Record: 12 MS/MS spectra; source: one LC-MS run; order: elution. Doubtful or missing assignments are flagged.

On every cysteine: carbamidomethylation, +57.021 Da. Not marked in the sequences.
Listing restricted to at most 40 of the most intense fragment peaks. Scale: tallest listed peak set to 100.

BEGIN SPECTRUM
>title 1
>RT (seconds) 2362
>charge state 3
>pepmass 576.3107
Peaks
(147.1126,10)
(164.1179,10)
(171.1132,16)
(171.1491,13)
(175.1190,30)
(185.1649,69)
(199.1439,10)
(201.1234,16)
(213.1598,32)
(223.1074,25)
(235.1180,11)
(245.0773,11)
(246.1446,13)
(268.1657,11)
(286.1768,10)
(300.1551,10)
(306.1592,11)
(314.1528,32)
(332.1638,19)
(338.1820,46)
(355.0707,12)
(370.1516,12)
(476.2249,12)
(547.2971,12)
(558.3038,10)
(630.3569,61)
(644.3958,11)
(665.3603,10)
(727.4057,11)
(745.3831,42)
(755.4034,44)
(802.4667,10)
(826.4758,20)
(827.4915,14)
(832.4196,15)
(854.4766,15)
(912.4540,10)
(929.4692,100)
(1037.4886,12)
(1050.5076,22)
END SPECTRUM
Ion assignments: y8 929.4692, a2 185.1649, y5 630.3569, y6 745.3831, b2 213.1598, y1 175.1190, y7 832.4196, int VV-CO 171.1491, int HP 235.1180, int VVS-H2O 268.1657, int VV 199.1439, int VVS 286.1768
Peptide: VIVVSYHPSN(+0.98)NELVR (90%)
Mods: deamidation on N10
Bonds covered: 6 of 14
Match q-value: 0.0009
From protein: 40S ribosomal protein S8 (MMYC01_200759, A0A175WGV3)

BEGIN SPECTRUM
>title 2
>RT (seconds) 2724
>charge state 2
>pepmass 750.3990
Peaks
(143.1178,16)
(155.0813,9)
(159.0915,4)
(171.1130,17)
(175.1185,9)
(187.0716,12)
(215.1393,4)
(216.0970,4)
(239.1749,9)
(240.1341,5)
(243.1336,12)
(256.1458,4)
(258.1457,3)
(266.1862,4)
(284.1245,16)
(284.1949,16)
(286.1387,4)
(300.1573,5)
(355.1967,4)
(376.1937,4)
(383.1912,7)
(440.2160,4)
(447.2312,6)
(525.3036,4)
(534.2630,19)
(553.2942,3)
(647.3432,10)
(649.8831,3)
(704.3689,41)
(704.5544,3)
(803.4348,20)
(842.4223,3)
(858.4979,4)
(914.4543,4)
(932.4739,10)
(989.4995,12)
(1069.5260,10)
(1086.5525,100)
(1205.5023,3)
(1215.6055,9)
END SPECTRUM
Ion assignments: y11 1086.5525, y7 704.3689, y8 803.4348, y5 534.2630, b2 171.1130, b3 284.1949, a2 143.1178, int EPG 284.1245, y10 989.4995, int LE 243.1336, int GE 187.0716, y6 647.3432, y9 932.4739, y11-NH3 1069.5260, int PG 155.0813, y1 175.1185, y12 1215.6055, int PGEV 383.1912, y4 447.2312, int GIS-H2O 240.1341, y3 376.1937, int PGEVG 440.2160, int LE-CO 215.1393, int GEV 286.1387, b3-H2O 266.1862, int GIS 258.1457, int PGEVGI 553.2942
Peptide: GLLEPGEVGISASNR selected as M+1 (99%)
Mods: none
Bonds covered: 12 of 14
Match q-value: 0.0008
From protein: Homoaconitase, mitochondrial (MMYC01_206528, A0A175VYP3)

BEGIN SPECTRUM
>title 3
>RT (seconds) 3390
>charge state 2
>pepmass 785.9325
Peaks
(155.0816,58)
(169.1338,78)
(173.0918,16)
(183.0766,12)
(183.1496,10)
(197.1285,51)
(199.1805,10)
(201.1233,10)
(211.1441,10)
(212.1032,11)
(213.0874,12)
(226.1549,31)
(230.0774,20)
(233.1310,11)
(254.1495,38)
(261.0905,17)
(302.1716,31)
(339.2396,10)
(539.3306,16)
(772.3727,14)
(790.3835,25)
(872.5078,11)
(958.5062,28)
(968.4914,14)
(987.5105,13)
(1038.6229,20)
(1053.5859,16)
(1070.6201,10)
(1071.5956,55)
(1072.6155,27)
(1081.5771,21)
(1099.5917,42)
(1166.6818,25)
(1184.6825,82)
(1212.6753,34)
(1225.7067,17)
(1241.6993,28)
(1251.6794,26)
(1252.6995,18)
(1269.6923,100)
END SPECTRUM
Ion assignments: b12 1269.6923, a11 1184.6825, a10 1071.5956, b10 1099.5917, int GPV 254.1495, b11 1212.6753, y3 302.1716, a12 1241.6993, b12-H2O 1251.6794, y11 1166.6818, b7 790.3835, b10-H2O 1081.5771, y10 1038.6229, a2 173.0918, b7-H2O 772.3727, b9-H2O 968.4914, b2-H2O 183.0766
Peptide: EAGFQTRPVLLGPVS (90%)
Mods: none
Bonds covered: 6 of 14
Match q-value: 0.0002
From protein: 5-methyltetrahydropteroyltriglutamate--homocysteine S-methyltransferase (MMYC01_210175, A0A175VRB1)

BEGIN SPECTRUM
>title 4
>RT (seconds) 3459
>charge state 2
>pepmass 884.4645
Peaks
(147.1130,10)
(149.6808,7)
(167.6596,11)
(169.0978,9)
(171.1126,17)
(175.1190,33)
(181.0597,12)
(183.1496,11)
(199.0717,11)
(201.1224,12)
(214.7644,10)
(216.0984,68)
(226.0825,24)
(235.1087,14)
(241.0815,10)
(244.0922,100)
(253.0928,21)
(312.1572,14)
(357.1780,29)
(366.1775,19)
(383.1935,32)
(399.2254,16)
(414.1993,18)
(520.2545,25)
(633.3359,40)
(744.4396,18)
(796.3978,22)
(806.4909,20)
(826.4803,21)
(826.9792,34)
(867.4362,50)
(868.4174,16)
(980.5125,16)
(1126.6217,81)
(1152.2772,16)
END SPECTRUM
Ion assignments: b2 244.0922, y10 1126.6217, a2 216.0984, int PGIDHL 633.3359, int GLDP 383.1935, b3 357.1780, int PGIDH 520.2545, b2-H2O 226.0825, int DH 253.0928, int IDH 366.1775, b4 414.1993, y6 744.4396, int IG 171.1126, int IGLD 399.2254, int YA 235.1087, y1 147.1130
Peptide: NEIGLDPGIDHLYAIK (90%)
Mods: none
Bonds covered: 6 of 15
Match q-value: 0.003
From protein: Saccharopine dehydrogenase [NADP(+), L-glutamate-forming] (MMYC01_204197, A0A175W342)

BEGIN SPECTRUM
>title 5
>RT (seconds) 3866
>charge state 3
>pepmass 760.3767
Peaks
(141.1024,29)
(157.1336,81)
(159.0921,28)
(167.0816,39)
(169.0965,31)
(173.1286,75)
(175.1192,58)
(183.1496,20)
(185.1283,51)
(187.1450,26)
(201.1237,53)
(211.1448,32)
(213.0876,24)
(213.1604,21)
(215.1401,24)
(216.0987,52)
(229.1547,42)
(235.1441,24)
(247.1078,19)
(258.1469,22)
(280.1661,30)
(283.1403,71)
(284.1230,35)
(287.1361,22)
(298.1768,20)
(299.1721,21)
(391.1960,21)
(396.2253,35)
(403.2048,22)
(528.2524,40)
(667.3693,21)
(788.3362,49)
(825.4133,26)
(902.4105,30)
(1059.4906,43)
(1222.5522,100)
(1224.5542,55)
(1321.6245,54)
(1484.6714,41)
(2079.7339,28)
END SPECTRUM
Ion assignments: y10 1222.5522, a2 157.1336, int PAN 283.1403, y1 175.1192, y11 1321.6245, int SGA 216.0987, b2 185.1283, y6 788.3362, y9 1059.4906, y12 1484.6714, y4 528.2524, int PANL 396.2253, int LSG 258.1469, int NLY 391.1960, int ANL 299.1721
Peptide: ALSGAPANLYVYSALMETHDR (90%)
Mods: none
Bonds covered: 8 of 20
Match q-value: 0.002
From protein: Serine hydroxymethyltransferase (MMYC01_202659, A0A175WE49)

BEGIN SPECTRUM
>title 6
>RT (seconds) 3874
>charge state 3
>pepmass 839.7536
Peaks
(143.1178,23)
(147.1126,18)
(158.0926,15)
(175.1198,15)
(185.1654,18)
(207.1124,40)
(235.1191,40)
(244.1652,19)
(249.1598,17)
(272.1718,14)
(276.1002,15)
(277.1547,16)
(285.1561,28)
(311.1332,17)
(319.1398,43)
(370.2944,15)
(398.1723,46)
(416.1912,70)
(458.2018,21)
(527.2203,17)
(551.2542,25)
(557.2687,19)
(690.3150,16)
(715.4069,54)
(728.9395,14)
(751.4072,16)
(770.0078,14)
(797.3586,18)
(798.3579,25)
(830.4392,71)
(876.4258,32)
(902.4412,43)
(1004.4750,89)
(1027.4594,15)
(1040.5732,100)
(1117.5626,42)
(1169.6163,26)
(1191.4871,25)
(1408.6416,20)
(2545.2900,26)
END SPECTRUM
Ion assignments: b9 1004.4750, y3 416.1912, y2 319.1398, y7 902.4412, b10 1117.5626, b8 876.4258, b3 285.1561, b5 551.2542, y4-H2O 527.2203, a2 158.0926
Peptide: NAVEHPEVQIVAVNDPFIEPHY (90%)
Mods: none
Bonds covered: 8 of 21
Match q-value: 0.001
From protein: Glyceraldehyde-3-phosphate dehydrogenase (MMYC01_202119, G0Z838)

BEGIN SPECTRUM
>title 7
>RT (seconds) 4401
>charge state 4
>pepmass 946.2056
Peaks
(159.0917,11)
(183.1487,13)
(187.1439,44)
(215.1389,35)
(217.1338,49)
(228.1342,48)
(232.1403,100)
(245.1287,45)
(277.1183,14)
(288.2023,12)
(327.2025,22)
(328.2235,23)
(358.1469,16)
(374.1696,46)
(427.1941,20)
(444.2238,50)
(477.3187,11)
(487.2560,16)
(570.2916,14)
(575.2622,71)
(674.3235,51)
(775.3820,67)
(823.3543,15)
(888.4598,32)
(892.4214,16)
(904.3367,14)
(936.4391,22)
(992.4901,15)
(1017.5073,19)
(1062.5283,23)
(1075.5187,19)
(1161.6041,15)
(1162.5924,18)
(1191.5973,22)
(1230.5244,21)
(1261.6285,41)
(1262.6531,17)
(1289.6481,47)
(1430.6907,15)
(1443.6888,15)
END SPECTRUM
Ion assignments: y2 232.1403, y5 575.2622, y7 775.3820, y6 674.3235, y4 444.2238, int PF-CO 217.1338, int VQ 228.1342, b11 1289.6481, int EPF 374.1696, int PF 245.1287, a2 187.1439, y11 1261.6285, b2 215.1389, y8 888.4598, b3 328.2235, b9 1062.5283, y4-NH3 427.1941, y9 1017.5073, int PFEL 487.2560, b10 1161.6041, int FE 277.1183, imm. W 159.0917
Peptide: TILVYGHYDVQPAEKTDGWDTEPFELTVMPDGR selected as M+2 (90%)
Mods: none
Bonds covered: 13 of 32
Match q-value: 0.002
From protein: Cys-Gly metallodipeptidase dug1 (MMYC01_205221, A0A175W7S5)

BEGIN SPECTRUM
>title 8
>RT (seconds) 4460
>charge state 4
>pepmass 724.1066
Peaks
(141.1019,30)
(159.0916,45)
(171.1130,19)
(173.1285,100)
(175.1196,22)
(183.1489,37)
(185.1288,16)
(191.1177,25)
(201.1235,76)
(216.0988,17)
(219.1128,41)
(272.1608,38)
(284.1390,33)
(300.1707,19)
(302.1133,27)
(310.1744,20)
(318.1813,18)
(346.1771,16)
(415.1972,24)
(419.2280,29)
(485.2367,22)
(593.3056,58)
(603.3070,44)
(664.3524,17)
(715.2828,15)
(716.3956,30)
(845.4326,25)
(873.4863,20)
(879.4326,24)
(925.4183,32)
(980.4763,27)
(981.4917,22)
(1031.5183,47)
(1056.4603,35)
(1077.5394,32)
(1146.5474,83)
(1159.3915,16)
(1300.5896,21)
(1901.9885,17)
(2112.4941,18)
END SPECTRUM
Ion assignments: a2 173.1285, b2 201.1235, y4 593.3056, imm. W 159.0916, b3 272.1608, y9 1077.5394, b4 419.2280, y8 980.4763, y7 879.4326, int PTTNA 485.2367, y2 310.1744, int VAF 318.1813, y5 664.3524
Peptide: TVAFVPISGFHGDNMLEPTTNAPWYK selected as M+1 (90%)
Mods: none
Bonds covered: 9 of 25
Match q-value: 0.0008
From protein: Elongation factor 1-alpha (A0A6B9ESN0)

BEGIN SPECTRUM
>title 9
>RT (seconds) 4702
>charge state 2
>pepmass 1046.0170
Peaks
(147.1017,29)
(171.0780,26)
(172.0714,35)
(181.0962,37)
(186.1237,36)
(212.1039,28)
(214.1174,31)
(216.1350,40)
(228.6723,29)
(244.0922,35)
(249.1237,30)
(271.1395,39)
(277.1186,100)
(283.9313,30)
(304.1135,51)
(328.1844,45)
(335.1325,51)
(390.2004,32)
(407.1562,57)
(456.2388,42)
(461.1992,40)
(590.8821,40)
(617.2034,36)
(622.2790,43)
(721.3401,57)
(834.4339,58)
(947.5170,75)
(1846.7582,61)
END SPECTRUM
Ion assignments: b8 947.5170, b7 834.4339, int YQD 407.1562, b6 721.3401, int STD 304.1135, int YGN 335.1325, y3-NH3 328.1844, b5 622.2790, b2 216.1350, int GNV 271.1395, int IFE 390.2004
Peptide: SKYQDVLIFESTDYGNVL (90%)
Mods: none
Bonds covered: 5 of 17
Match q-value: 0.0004
From protein: Spermidine synthase (MMYC01_209335, A0A175VSA2)

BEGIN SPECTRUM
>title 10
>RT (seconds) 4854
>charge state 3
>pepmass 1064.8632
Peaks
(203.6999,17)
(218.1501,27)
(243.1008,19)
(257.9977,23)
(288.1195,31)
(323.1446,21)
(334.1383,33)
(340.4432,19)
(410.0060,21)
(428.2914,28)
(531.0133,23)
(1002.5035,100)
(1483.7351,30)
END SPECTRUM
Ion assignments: y9 1002.5035, int GEF 334.1383, int TGE 288.1195, y4 428.2914, y2 218.1501
Peptide: LTGEFIESTCVNPTFILEHPQMMSPLAK selected as M+2 (60%)

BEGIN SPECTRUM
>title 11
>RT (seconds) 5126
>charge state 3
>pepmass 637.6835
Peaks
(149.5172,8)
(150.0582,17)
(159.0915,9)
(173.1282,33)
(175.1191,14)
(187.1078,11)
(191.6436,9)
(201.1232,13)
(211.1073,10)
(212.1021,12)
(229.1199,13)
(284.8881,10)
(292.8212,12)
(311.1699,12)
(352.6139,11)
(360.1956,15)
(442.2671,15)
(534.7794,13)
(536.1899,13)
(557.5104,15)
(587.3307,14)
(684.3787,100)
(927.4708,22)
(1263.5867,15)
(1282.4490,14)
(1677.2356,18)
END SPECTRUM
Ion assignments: y6 684.3787, a2 173.1282, y9 927.4708, y3 360.1956, int IISQ 442.2671, y1 175.1191, y5 587.3307, int EV 229.1199, b2 201.1232, int PN 212.1021, int EV-H2O 211.1073
Peptide: SIISQLLEVGADPNIANR selected as M+1 (90%)
Mods: none
Bonds covered: 6 of 17
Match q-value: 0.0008
From protein: Transcription factor SWI6 (MMYC01_201703, A0A175WEK5)

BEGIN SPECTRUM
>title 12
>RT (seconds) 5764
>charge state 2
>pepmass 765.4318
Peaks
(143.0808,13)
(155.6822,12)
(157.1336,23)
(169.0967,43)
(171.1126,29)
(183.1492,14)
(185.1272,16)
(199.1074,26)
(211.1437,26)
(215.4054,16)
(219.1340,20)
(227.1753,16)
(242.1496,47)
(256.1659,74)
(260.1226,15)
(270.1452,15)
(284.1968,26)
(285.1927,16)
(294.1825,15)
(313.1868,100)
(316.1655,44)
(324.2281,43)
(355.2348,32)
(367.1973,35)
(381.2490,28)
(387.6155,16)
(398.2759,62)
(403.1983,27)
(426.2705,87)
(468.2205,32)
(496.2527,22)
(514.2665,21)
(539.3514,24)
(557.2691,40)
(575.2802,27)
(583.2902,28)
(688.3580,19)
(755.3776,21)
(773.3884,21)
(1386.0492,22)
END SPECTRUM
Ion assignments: b5 426.2705, b3 256.1659, a5 398.2759, b6 539.3514, y2 219.1340, b2 143.0808
Peptide: AALLGIPTPAFSTALS (70%)

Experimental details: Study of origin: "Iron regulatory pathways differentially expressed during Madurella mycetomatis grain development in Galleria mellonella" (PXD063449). The origin of the sample is Madurella mycetomatis. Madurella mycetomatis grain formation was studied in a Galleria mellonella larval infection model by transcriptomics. Recorded for this sample: strain: MM55; material: mycelia; treatment: iron limitation; time: 7 days; medium: iron-deplete yeast nitrogen base with glucose and glutamine, pH 6.5; extract: SDS lysate, FASP tryptic digest. Enzyme used for proteolysis: trypsin. The instrument was Q Exactive, and the fragmentation method was HCD.